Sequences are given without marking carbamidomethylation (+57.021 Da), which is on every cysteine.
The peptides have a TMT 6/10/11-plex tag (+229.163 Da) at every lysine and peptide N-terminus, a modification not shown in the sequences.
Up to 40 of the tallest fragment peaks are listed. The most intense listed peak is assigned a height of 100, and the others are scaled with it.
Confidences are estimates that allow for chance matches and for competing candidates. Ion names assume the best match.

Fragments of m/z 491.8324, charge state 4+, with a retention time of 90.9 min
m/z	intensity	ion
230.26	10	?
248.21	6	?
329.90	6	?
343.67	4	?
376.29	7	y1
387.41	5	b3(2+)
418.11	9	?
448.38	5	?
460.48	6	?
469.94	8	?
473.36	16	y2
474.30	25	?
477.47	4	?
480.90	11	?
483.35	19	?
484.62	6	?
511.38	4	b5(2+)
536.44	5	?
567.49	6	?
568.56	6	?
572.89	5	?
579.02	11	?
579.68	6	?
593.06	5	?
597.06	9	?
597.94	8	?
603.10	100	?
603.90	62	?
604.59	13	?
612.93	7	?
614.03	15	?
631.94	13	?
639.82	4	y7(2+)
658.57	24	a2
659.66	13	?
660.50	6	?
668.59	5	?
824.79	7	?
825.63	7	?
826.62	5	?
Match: KVSFTIKPK (prob. 0.90)
Modifications: only the fixed ones | Molecular formula: C82[13C]16H166N16[15N]4O20 | Calculated monoisotopic mass: 1963.3005 Da | Mass error: -0.0 ppm | Backbone bonds with an ion: 5 of 8 | Organism: Homo sapiens | Order not shown by the fragments: K1-V2, F4-T5, I6-K7

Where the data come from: The sample was sourced from Homo sapiens. Proteins were digested with trypsin. Spectra from Orbitrap Fusion, fragmentation method CID. The fragment scans are low resolution (about ±0.5 m/z).